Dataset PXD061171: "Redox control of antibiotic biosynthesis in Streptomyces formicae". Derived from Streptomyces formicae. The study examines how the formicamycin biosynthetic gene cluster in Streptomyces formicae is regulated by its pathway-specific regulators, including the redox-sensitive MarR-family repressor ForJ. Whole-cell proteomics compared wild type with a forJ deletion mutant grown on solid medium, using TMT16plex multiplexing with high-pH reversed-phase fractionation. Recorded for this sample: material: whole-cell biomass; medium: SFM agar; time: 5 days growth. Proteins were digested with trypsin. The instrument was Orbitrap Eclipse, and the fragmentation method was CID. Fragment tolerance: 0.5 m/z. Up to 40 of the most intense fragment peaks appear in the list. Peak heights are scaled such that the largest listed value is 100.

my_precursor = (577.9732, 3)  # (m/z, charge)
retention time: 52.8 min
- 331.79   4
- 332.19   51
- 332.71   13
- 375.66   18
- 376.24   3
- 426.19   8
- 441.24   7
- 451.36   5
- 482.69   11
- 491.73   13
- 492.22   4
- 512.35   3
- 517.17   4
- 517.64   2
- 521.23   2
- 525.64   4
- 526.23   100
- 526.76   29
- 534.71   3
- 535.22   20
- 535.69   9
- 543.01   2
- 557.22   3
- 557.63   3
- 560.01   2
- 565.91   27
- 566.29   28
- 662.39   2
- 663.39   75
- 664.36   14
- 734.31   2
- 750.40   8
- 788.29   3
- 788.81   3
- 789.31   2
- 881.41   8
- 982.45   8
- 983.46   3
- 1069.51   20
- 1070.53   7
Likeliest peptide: (tmtpro)-AEDGGFTSPDK(tmtpro) [secure, 99%]
Formula: C63[13C]14H120N14[15N]4O26
Theoretical neutral mass: 1730.8972 Da
Precursor error: +0.3 ppm
From protein: Nucleoside ABC transporter, periplasmic nucleoside-binding protein (KY5_5018, A0A291QET9)
Protein positions: 207-217
Taxon: Streptomyces formicae
Assignments:
451.36,y1+
566.29,y2+
663.39,y3+
332.19,y3++
750.40,y4+
375.66,y4++
426.19,y5++
376.24,b1+
734.31,b5+
881.41,b6+
441.24,b6++
982.45,b7+
491.73,b7++
1069.51,b8+
535.22,b8++
482.69,b7-H2O++
526.23,b8-H2O++
664.36,y3+ M+1
983.46,b7+ M+1
1070.53,b8+ M+1